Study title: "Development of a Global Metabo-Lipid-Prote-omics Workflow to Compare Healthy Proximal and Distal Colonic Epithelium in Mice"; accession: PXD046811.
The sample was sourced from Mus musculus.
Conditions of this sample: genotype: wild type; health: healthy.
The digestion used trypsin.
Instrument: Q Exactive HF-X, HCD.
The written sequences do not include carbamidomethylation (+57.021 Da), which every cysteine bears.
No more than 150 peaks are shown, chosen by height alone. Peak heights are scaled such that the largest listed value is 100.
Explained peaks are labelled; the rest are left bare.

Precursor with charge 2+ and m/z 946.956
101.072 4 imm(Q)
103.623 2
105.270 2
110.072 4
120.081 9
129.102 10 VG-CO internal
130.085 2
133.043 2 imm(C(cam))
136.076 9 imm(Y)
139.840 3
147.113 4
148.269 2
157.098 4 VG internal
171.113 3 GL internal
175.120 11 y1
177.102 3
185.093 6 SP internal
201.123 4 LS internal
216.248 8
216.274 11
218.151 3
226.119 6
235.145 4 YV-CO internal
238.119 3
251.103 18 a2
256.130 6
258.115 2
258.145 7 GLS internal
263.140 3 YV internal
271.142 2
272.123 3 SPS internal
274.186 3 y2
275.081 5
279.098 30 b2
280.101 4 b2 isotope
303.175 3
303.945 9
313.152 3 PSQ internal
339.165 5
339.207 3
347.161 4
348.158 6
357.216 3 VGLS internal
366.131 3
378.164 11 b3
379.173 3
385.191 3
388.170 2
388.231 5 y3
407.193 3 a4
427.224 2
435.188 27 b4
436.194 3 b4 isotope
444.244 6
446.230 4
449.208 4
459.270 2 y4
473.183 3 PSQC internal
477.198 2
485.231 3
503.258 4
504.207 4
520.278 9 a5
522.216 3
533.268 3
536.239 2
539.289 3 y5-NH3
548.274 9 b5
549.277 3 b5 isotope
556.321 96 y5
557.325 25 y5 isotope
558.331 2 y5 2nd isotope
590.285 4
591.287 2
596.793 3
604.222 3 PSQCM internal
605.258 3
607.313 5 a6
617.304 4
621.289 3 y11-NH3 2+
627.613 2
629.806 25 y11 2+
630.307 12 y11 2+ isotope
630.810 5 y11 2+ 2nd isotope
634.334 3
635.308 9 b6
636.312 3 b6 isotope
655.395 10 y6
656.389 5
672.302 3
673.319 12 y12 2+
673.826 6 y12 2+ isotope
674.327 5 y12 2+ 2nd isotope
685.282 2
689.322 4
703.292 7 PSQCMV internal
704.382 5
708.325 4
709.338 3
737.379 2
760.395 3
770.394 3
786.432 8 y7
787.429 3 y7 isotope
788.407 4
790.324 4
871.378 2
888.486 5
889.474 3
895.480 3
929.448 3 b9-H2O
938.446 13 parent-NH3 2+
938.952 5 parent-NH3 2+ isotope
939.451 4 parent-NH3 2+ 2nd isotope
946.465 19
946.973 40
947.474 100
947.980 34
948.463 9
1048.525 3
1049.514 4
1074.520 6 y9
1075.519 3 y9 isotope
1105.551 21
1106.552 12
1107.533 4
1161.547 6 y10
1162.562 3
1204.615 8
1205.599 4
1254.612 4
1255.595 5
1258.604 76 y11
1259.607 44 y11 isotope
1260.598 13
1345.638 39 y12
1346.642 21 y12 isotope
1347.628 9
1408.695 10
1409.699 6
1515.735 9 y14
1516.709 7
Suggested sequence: DYVGLSPSQCMVPANVR
Match confidence: high, 99%
Mods: only the fixed ones | Elemental formula: C80H129N23O26S2 | Share of listed intensity explained: 55% | Cleavages seen: 14 of 16 | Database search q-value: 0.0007 | Organism: Mus musculus | Measured neutral mass: 1891.897 Da | Stretches of unproven order: D1-Y2, Q9-C10